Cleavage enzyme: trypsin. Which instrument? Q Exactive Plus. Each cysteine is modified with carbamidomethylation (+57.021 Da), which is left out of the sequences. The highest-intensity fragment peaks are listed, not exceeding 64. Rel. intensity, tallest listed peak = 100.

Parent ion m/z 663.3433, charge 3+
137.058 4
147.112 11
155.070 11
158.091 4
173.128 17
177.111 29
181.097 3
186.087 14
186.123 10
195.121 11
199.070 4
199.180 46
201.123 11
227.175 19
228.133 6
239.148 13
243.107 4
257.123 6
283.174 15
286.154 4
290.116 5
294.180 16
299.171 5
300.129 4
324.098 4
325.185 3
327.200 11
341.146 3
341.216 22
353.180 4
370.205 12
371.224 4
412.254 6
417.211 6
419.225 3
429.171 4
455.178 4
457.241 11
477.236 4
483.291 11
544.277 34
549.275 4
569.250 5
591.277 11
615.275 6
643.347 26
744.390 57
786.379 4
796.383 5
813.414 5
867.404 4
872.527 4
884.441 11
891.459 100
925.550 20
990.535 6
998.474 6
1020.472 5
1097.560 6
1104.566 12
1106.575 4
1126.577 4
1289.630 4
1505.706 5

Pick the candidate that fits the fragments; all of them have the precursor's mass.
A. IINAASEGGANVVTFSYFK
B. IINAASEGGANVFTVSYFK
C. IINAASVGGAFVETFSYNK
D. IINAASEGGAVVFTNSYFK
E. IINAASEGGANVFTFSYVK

Candidate B, IINAASEGGANVFTVSYFK. Matched b and y fragment ions: 17 for A, 19 for B, 6 for C, 13 for D and 16 for E.

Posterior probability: 99%
Peaks accounted for: y1+ (147.112) | y2+ (294.180) | y3+ (457.241) | y4+ (544.277) | y5+ (643.347) | y6+ (744.390) | y7+ (891.459) | y8+ (990.535) | y9+ (1104.566) | y12+ (1289.630) | y14+ (1505.706) | b2+ (227.175) | b3+ (341.216) | b4+ (412.254) | b5+ (483.291) | b9+ (813.414) | b10+ (884.441) | b11+ (998.474) | b12+ (1097.560) | b9-NH3+ (796.383) | b10-NH3+ (867.404) | a2+ (199.180) | int NA-CO (158.091) | int TV-CO (173.128) | int NA (186.087) | int TV (201.123) | int IN (228.133) | int GAN (243.107) | int NAA (257.123) | int INA (299.171) | int GGAN (300.129) | int INAA (370.205)